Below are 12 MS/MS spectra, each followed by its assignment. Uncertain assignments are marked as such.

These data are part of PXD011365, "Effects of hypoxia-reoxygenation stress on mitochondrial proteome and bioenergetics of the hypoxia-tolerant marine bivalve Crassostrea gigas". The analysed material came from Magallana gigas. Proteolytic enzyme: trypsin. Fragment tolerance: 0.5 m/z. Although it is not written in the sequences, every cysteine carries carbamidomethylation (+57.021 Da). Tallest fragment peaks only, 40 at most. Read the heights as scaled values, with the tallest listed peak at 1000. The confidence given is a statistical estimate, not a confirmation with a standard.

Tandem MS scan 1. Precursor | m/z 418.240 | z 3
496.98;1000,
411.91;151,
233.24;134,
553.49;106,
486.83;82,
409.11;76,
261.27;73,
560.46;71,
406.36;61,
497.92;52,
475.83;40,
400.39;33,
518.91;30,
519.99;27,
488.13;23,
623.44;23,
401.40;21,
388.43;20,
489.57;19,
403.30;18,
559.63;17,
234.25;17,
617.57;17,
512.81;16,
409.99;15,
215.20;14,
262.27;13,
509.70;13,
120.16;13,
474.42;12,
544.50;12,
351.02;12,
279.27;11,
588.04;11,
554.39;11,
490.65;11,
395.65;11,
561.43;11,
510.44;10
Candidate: FLYEIVANKR - likely, 65%; or none of these - long shot, 35%
Identified fragments:
a2	233.24
b2	261.27
y3-NH3	400.39
b8++	475.83
y8++	496.98
y9++ or b4	553.49

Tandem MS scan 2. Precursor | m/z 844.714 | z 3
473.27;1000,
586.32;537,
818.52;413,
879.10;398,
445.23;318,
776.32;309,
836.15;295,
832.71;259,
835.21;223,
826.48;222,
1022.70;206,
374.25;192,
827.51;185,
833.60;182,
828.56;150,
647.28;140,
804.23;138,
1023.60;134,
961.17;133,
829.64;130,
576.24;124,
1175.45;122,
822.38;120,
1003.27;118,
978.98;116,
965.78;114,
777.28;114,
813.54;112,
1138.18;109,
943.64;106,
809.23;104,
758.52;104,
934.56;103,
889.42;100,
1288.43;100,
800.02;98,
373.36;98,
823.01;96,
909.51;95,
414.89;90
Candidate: SANSDQFDM(ox)LYIQNIEAGNEEK - very likely, 90%
Monoisotopic mass: 2531.1122 Da | Residues the ladder does not order: S1-Q6, F7-Y11, I12-Q13, G18-K22
Identified fragments:
y8++	445.23
y5	576.24
y6	647.28
y7	776.32
y7 iso1	777.28
b14-H2O++	813.54
b14++	822.38
b15++	879.10
y8	889.42
b16-H2O++	934.56
b16++	943.64
y16++	965.78
b17++	978.98
y9	1003.27
b11	1288.43

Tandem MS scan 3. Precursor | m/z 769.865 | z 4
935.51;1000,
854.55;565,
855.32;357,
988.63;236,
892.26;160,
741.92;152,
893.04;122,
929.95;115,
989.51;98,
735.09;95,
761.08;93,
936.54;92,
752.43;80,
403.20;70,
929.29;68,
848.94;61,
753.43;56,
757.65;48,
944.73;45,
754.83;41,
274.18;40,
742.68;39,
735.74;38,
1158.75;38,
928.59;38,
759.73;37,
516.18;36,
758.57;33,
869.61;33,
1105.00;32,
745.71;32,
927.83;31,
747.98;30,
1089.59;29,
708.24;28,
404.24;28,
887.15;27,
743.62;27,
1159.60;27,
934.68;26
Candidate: ICEIPFNSTNKYQVSIHETENPNDAR - very likely, 90%
Monoisotopic mass: 3075.4356 Da | Residues the ladder does not order: P5-K11, Y12-R26
Identified fragments:
b2	274.18
b3	403.20
b4	516.18
y22+++	854.55
y15++	887.15
y23+++	892.26
y24+++	935.51
y25+++	988.63

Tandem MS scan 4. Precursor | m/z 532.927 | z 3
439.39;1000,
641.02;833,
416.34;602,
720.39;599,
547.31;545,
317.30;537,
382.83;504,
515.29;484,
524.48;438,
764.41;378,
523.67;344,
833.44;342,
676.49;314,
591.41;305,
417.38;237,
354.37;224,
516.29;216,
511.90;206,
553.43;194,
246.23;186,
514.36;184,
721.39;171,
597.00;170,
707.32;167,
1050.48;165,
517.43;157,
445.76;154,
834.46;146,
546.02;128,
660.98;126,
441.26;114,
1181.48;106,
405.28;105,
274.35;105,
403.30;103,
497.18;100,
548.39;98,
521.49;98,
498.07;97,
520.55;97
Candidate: YIQEWLGCMVAAR - near certain, 99%
Monoisotopic mass: 1595.7589 Da | Residues the ladder does not order: Y1-I2, E4-W5, A12-R13
Identified fragments:
y2	246.23
y5++	274.35
y3	317.30
y6++	354.37
y7++	382.83
b3	405.28
y4	416.34
y8++	439.39
b7++	445.76
y5	547.31
y5 iso1	548.39
b9++	591.41
y10++	597.00
b10++	641.02
y11++	660.98
b11++	676.49
y6	707.32
b5	720.39
b5 iso1	721.39
y7	764.41
b6	833.44
b6 iso1	834.46
b8	1050.48
b9	1181.48

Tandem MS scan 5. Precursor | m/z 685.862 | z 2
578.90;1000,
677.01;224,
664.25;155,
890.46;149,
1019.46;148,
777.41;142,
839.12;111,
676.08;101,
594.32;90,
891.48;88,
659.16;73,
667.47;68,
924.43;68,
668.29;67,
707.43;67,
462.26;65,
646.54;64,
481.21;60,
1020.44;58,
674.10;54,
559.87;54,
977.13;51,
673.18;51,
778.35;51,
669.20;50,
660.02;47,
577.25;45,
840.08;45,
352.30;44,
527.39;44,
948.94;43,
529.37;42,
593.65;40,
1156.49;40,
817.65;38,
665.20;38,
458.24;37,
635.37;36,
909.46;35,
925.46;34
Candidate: TLHELLSDEVSK - near certain, 99%
Monoisotopic mass: 1369.7089 Da | Residues the ladder does not order: E9-K12
Identified fragments:
b3	352.30
y4	462.26
b4	481.21
y5	577.25
y10++	578.90
b5	594.32
y11++	635.37
y6	664.25
y6 iso1	665.20
precursor-H2O++	677.01
b6	707.43
y7	777.41
y7 iso1	778.35
y8	890.46
b8	909.46
y9	1019.46
y10	1156.49

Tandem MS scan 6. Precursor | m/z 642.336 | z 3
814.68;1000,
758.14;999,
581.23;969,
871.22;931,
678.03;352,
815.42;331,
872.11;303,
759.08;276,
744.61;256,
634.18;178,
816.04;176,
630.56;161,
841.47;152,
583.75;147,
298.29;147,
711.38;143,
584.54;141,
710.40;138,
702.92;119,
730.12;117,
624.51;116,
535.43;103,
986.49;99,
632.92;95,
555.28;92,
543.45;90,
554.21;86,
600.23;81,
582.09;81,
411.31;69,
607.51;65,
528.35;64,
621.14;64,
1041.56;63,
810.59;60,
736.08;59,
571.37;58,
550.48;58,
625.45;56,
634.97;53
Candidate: AIILCSTGPVWSAGHDLK - very likely, 90%
Monoisotopic mass: 1923.9877 Da | Residues the ladder does not order: A1-I2, S6-T7, P9-K18
Identified fragments:
y10++	555.28
y16+++	581.23
y11++	583.75
y12++ or b12-H2O++	634.18
y13++	678.03
y14++	758.14
y15++	814.68
b8	816.04
y16++	871.22

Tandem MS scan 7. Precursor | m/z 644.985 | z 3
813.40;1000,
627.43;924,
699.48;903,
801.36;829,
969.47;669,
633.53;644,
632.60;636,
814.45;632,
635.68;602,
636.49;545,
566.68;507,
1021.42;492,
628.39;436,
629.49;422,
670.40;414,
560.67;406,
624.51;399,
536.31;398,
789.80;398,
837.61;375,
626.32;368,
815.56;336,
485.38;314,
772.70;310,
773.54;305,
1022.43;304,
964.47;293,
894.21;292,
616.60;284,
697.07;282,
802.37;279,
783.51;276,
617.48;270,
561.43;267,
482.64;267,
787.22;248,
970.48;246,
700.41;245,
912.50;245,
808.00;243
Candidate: IAQDLEMYGVNYFEIK - near certain, 99%
Monoisotopic mass: 1931.9339 Da | Residues the ladder does not order: I1-L5, N11-Y12
Identified fragments:
b8++	482.64
y8++	485.38
y4	536.31
b10++	560.67
y9++	566.68
y10++	632.60
b6	670.40
y11++	697.07
b12++ or y5	699.48
b13++	772.70
b7	801.36
b7 iso1	802.37
y6	813.40
y6 iso1	814.45
b14++	837.61
b15++	894.21
y7	912.50
b8	964.47
y8	969.47
y8 iso1	970.48
b9	1021.42
b9 iso1	1022.43

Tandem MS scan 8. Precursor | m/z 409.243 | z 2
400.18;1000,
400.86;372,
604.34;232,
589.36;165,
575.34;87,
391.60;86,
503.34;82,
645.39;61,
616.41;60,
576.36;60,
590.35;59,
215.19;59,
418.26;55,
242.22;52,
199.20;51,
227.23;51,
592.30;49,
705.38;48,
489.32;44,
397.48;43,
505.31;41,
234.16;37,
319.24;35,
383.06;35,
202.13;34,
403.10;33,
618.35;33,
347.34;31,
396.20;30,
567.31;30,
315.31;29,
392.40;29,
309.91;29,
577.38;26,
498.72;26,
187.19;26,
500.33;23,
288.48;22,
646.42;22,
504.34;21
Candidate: QLASALSK - near certain, 98%
Monoisotopic mass: 816.4705 Da | Residues the ladder does not order: Q1-L2, S7-K8
Identified fragments:
y2	234.16
b2	242.22
y3	347.34
y4	418.26
y5	505.31
b6-NH3	567.31

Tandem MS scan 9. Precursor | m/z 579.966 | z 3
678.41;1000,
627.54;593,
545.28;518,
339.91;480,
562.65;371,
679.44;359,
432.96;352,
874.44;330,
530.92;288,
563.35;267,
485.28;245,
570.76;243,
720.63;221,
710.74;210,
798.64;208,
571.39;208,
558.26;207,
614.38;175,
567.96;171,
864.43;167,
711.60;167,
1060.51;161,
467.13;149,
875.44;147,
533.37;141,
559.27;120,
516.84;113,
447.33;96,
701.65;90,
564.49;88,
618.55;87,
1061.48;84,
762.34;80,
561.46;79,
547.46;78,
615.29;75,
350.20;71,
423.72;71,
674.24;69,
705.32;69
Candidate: AAGVSVEPYWPSLFSK - very likely, 90%
Monoisotopic mass: 1736.8774 Da | Residues the ladder does not order: G3-V4, S5-V6, P8-Y9, P11-K16
Identified fragments:
y6++	339.91
y7-H2O++	423.72
y7++	432.96
b6	485.28
b10++	530.92
y9++	562.65
b7	614.38
b7 iso1	615.29
y10-H2O++	618.55
y10++	627.54
y6	678.41
y12++	720.63
y14++	798.64
y7	864.43
b9	874.44
b9 iso1	875.44
b10	1060.51
b10 iso1	1061.48

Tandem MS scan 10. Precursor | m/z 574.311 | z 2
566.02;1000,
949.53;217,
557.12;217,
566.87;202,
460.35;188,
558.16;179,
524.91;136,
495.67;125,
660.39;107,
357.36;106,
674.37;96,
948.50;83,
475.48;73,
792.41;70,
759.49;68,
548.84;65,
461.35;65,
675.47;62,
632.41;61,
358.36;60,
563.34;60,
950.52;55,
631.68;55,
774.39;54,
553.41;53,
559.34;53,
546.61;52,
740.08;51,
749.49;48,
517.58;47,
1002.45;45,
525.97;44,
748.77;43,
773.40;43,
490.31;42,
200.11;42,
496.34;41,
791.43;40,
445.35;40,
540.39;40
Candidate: AQNCTILLSK - very likely, 90%
Monoisotopic mass: 1146.6067 Da | Residues the ladder does not order: A1-Q2, N3-C4, T5-I6, L7-K10
Identified fragments:
b2	200.11
y4	460.35
y4 iso1	461.35
b5-H2O	557.12
a6	660.39
y6	674.37
a7	773.40
y8	948.50

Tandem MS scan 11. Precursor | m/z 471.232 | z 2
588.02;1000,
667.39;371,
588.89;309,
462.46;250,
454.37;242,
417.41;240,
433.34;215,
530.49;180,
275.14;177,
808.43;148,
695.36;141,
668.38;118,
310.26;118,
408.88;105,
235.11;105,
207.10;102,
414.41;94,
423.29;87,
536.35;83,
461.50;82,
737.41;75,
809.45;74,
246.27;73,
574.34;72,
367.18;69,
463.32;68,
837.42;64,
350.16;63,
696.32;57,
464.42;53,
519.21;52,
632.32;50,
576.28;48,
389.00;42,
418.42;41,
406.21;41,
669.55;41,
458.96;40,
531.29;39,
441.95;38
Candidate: NCMLIYK - near certain, 99%
Monoisotopic mass: 940.4510 Da | Residues the ladder does not order: Y6-K7
Identified fragments:
b2	275.14
y2	310.26
b3-NH3	389.00
y6++	414.41
y3	423.29
precursor-H2O++	462.46
b4	519.21
y4	536.35
b5	632.32
y5	667.39
y5 iso1	668.38

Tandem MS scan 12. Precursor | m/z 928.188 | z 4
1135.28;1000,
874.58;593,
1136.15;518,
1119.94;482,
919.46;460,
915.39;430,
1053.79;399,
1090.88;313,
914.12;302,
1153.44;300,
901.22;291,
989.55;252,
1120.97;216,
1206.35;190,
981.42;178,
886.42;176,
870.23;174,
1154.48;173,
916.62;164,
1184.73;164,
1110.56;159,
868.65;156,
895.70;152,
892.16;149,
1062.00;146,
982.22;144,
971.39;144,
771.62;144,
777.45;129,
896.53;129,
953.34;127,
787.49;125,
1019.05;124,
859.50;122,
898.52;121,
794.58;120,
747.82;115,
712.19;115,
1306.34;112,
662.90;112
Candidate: ESHSSQLSDKENVYEIQFHAVKPEDMEEYLK - very likely, 90%
Monoisotopic mass: 3708.7254 Da | Residues the ladder does not order: E1-H3, S5-Q6, S8-D9, E11-N12, Y14-Q17, F18-K22, P23-K31
Identified fragments:
y14++	868.65
y22+++	914.12
b9-H2O	953.34
b9	971.39
y24+++	981.42
y25+++	1019.05
y17++ or b27+++	1053.79
y27+++	1090.88
y28+++	1119.94
y18++	1135.28
y9	1153.44
y9 iso1	1154.48
y19++	1184.73
y21++	1306.34